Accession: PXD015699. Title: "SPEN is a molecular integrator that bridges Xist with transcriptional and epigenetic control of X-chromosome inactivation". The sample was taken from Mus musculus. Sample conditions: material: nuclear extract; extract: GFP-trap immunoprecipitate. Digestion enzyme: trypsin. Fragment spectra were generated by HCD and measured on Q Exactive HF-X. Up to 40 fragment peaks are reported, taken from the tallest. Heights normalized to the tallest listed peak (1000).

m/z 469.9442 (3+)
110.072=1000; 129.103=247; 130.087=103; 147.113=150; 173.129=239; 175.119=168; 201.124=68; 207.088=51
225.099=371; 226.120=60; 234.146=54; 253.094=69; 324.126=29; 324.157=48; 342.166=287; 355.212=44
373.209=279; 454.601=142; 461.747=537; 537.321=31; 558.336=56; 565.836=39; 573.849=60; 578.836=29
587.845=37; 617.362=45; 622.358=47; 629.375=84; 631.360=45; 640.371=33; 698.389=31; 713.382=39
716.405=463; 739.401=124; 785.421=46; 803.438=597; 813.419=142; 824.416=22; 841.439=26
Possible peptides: {"RGRPPKPLGGGTSK": "90%"}
Modifications: none
Precursor mass error: +0.1 ppm
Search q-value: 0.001
Source protein: Sister chromatid cohesion protein PDS5 homolog B (Pds5b, Q4VA53)
Protein's organism: Mus musculus
Marked peaks:
129.103  y1-H2O
130.087  y1-NH3
147.113  y1
234.146  y2
537.321  b11^2+
578.836  b12-H2O^2+
587.845  b12^2+
617.362  y13-H2O^2+
622.358  b13-H2O^2+
631.360  b13^2+
698.389  y8-H2O
Further peaks fit a co-eluting peptide: HSSAALAQR/2 at m/z 470.75, with y1 175.119, b2 225.099, y5 558.336, y6 629.375, y7 716.405, y8 803.438